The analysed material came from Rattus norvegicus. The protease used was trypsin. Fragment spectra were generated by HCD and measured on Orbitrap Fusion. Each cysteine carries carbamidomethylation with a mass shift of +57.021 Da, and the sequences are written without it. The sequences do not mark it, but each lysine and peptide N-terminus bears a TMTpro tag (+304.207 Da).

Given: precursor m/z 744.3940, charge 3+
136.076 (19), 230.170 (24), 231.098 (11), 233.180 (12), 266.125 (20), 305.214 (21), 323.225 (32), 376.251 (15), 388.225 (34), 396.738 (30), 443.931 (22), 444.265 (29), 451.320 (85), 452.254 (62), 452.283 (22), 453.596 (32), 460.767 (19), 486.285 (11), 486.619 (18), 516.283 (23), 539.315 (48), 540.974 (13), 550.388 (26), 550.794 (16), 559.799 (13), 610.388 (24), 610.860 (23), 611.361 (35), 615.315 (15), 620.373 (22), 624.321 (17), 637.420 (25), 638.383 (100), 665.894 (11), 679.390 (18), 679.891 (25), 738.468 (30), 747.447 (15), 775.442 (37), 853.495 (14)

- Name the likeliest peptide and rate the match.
  FSVHQQSEMDTSVK 0.99

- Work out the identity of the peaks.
  266.13 internal-HQ; 305.21 cleaved tag; 388.23 b4^2+; 451.32 y1; 452.25 b5^2+; 452.28 b1; 516.28 b6^2+; 539.32 b2; 550.39 y2; 550.79 b7-H2O^2+; 559.80 b7^2+; 610.39 a3; 615.32 b8-H2O^2+; 620.37 b3-H2O; 624.32 b8^2+; 637.42 y3; 638.38 b3; 738.47 y4; 747.45 a4; 775.44 b4; 853.50 y5

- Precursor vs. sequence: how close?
  By calculation the m/z is 744.3922, which means an error of +2.4 ppm.

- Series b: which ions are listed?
  b1, b2, b3, b4, b5, b6, b7 and b8.